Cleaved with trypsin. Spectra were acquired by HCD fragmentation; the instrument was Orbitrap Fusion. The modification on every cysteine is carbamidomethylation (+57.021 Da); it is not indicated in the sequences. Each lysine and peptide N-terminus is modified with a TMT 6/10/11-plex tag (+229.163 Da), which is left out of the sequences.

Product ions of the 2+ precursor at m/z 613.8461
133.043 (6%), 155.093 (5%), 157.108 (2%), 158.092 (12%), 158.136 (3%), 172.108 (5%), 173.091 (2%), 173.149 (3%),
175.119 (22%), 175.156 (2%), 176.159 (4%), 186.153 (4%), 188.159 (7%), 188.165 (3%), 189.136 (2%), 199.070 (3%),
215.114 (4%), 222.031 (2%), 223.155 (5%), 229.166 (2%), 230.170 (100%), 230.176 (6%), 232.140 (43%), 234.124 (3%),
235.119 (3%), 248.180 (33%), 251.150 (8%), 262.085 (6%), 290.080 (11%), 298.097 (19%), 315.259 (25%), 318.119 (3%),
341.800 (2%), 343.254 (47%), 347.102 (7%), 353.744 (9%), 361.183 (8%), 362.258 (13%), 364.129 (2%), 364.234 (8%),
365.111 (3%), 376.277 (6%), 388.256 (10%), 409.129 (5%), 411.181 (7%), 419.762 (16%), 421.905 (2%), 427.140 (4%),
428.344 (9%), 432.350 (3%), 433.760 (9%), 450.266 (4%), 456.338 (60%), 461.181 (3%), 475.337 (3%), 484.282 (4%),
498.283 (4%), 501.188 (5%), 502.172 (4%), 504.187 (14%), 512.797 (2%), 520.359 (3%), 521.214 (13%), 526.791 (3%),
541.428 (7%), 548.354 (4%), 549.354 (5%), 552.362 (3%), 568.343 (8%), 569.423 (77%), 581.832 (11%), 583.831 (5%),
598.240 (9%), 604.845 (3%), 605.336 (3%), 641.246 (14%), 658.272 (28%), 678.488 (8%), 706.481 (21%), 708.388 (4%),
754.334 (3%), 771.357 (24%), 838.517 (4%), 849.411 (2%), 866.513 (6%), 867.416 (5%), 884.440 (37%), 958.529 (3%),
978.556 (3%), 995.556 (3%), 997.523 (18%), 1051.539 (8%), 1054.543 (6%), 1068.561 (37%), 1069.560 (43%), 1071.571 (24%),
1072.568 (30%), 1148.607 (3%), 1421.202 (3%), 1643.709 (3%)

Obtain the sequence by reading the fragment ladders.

For the precursor at m/z 613.8461 in charge state 2+, the neutral mass is 1225.678 Da.

y series, C-terminal end first, starting from the mass of water plus a proton (19.018):
y1 175.119: +156.101 = R
y2 232.140: +57.021 = G
y3 361.183: +129.043 = E
y4 521.214: +160.031 = C(+57.02)
y5 658.272: +137.058 = H
y6 771.357: +113.085 = L/I
y7 884.440: +113.083 = L/I
MH+ - last y ion: 342.24 = L/I with the terminal +229.16

b-ion series, N-terminus onward, starting at 1.007 (a proton):
b1 343.254: +342.247 = L/I with the terminal +229.16
b2 456.338: +113.084 = L/I
b3 569.423: +113.085 = L/I
b4 706.481: +137.058 = H
b5 866.513: +160.032 = C(+57.02)
b6 995.556: +129.043 = E
Between the last b ion and the whole peptide (MH+ - H2O): 213.12 = a gap, perhaps G + R, or N + V

Matched peptide: LLLHCEGR. Calculated mass: 1225.680 Da. These steps cannot tell L from I.

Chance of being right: 99%
Peak annotations: 175.12 y1, 232.14 y2, 361.18 y3, 521.21 y4, 658.27 y5, 771.36 y6, 884.44 y7, 343.25 b1, 456.34 b2, 569.42 b3, 706.48 b4, 353.74 b4(2+), 866.51 b5, 433.76 b5(2+), 995.56 b6, 498.28 b6(2+), 526.79 b7(2+), 157.11 y1-H2O, 158.09 y1-NH3, 215.11 y2-NH3, 504.19 y4-NH3, 641.25 y5-NH3, 754.33 y6-NH3, 867.42 y7-NH3, 315.26 a1, 428.34 a2, 541.43 a3, 678.49 a4, 838.52 a5, 604.85 p-H2O(2+), 605.34 p-NH3(2+), 223.16 int LH-CO, 251.15 int LH, 262.09 int CE-CO, 290.08 int CE, 298.10 int HC, 347.10 int CEG, 364.23 int LLH, 409.13 int HCE-H2O, 411.18 int LHC, 427.14 int HCE, 133.04 C(cam) immonium, 230.17 cleaved tag